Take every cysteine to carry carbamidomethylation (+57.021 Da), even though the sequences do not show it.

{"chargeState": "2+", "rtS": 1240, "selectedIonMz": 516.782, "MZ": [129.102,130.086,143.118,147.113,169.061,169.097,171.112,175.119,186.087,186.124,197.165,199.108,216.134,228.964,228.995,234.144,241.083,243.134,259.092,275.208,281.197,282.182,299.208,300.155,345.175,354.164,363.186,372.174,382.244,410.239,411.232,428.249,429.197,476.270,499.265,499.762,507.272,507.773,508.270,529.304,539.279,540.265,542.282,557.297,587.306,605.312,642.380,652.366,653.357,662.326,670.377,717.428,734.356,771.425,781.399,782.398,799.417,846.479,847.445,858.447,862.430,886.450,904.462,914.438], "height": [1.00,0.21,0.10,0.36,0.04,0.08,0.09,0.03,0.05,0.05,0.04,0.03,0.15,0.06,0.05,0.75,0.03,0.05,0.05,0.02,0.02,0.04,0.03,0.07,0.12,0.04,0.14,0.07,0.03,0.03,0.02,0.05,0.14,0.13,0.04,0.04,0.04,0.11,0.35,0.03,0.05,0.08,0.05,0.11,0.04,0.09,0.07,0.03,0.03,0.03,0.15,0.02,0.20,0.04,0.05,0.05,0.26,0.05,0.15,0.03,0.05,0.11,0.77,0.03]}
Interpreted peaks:
  129.102 y1-18
  130.086 y1-17
  143.118 internal-GL-28
  147.113 y1
  169.097 b2-17
  171.112 internal-GL
  186.124 b2
  216.134 y2-18
  234.144 y2
  241.083 internal-EE-18
  243.134 internal-LE
  259.092 internal-EE
  281.197 b3-18
  282.182 b3-17
  299.208 b3
  300.155 internal-GLE
  345.175 y3-18
  354.164 internal-LEE-18
  363.186 y3
  372.174 internal-LEE
  410.239 b4-18
  428.249 b4
  429.197 internal-GLEE
  476.270 y4
  507.773 precursor-18^2+
  508.270 precursor-17^2+
  539.279 b5-18
  540.265 b5-17
  557.297 b5
  587.306 y5-18
  605.312 y5
  642.380 a6
  652.366 b6-18
  653.357 b6-17
  670.377 b6
  734.356 y6
  771.425 a7
  781.399 b7-18
  782.398 b7-17
  799.417 b7
  847.445 y7
  886.450 b8
  904.462 y8
What it could be:
* KGLEEIESK (prob. 99%)
Calculated mass: 1031.5499 Da; Share of listed intensity explained: 89%; Cleavages seen: 8 of 8; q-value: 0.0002; Residues whose order the peaks leave open: none

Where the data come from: Digestion enzyme: trypsin. Setup: Orbitrap Exploris 480, HCD.